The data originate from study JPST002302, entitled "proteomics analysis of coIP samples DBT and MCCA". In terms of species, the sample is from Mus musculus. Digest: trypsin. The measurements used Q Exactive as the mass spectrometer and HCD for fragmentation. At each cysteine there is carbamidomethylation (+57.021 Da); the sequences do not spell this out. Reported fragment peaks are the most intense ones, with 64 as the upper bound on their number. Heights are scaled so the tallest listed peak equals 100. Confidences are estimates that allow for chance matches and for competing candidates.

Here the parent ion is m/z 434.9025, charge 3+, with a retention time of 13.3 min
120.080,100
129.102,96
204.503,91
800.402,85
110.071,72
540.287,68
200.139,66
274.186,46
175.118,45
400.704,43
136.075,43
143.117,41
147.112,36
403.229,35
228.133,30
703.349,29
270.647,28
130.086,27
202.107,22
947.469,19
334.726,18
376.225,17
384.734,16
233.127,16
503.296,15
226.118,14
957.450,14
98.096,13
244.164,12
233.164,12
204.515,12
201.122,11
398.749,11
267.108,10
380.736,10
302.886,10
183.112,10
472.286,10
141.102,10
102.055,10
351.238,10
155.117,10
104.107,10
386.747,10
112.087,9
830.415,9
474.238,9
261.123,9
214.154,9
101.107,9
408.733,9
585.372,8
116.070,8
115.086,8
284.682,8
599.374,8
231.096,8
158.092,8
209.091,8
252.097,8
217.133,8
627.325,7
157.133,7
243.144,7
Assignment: KNIFPYHEVR (prob. 99%)
Chemical formula: C61H91N17O15
Matched intensity: 56%
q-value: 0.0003
Source protein: Glycogen debranching enzyme (Agl, F8VPN4)
Location: 1303-1312
Observed mass: 1301.686 Da
Order not fixed by the main ion series: K1-N2
Peak assignments: 101.107 [a1] | 102.055 [immonium E] | 110.071 [immonium H] | 112.087 [immonium R-NH3] | 120.080 [immonium F] | 136.075 [immonium Y] | 158.092 [y1-NH3] | 175.118 [y1] | 200.139 [internal NI-CO] | 226.118 [b2-NH3] | 228.133 [internal NI] | 233.127 [internal PY-CO] | 243.144 [b2] | 261.123 [internal PY] | 267.108 [internal HE] | 270.647 [y4++] | 274.186 [y2] | 400.704 [y6++] | 403.229 [y3] | 474.238 [y7++] | 503.296 [b4] | 540.287 [y4] | 703.349 [y5] | 800.402 [y6] | 947.469 [y7]